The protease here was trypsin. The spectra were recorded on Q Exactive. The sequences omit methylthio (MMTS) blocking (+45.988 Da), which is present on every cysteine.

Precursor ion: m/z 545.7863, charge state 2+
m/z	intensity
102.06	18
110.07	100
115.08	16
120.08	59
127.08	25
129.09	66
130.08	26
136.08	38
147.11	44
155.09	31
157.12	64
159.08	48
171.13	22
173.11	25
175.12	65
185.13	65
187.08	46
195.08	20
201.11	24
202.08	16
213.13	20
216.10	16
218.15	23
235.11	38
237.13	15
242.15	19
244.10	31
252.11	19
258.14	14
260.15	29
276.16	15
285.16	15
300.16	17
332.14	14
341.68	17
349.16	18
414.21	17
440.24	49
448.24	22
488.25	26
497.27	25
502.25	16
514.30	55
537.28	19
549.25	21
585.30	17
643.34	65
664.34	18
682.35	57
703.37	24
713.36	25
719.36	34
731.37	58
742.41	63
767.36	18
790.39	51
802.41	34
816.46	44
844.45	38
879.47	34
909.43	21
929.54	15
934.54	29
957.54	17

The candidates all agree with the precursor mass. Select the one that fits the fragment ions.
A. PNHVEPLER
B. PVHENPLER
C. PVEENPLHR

A
Matched ions (b and y): 7 for A, 3 for B and 2 for C.

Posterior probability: 99%
Identified fragments: 110.07 [immonium H] | 175.12 [y1] | 643.34 [y5] | 742.41 [y6] | 514.30 [y4] | 440.24 [y7^2] | 879.47 [y7] | 537.28 [p-NH3^2] | 349.16 [b3] | 102.06 [immonium E] | 332.14 [b3-NH3]